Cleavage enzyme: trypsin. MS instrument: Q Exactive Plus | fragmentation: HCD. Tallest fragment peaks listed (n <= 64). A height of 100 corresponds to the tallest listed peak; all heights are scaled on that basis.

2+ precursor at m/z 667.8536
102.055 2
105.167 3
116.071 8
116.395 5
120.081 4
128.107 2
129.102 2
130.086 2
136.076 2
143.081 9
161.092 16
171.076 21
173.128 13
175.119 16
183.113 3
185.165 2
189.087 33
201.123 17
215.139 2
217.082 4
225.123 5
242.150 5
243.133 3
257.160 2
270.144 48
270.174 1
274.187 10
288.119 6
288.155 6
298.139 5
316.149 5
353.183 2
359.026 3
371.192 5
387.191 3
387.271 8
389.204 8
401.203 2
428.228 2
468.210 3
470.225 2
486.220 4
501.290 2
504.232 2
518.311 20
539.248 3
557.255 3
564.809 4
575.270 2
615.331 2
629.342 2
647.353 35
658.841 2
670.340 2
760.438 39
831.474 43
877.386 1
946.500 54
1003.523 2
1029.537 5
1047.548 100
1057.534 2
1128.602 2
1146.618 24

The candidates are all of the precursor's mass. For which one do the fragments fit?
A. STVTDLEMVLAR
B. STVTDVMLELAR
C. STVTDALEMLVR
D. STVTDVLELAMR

STVTDALEMLVR, listed as C.

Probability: 0.99
Explained peaks: 102.055: immonium E, 161.092: a2, 171.076: b2-H2O, 173.128: TV-CO internal, 175.119: y1, 183.113: TV-H2O internal, 189.087: b2, 201.123: TV internal, 215.139: LE-CO internal, 217.082: TD internal, 225.123: LE-H2O internal, 243.133: LE internal, 257.160: y2-NH3, 270.144: b3-H2O, 274.187: y2, 288.119: TDA internal, 288.155: b3, 298.139: VTD-H2O internal, 316.149: VTD internal, 371.192: b4-H2O, 387.271: y3, 389.204: b4, 401.203: TDAL internal, 486.220: b5-H2O, 501.290: y4-NH3, 504.232: b5, 518.311: y4, 557.255: b6-H2O, 564.809: y10-H2O 2+, 575.270: b6, 615.331: y11-H2O 2+, 629.342: y5-H2O, 647.353: y5, 658.841: p-H2O 2+, 670.340: b7-H2O, 760.438: y6, 831.474: y7, 946.500: y8, 1029.537: y9-H2O, 1047.548: y9, 1128.602: y10-H2O, 1146.618: y10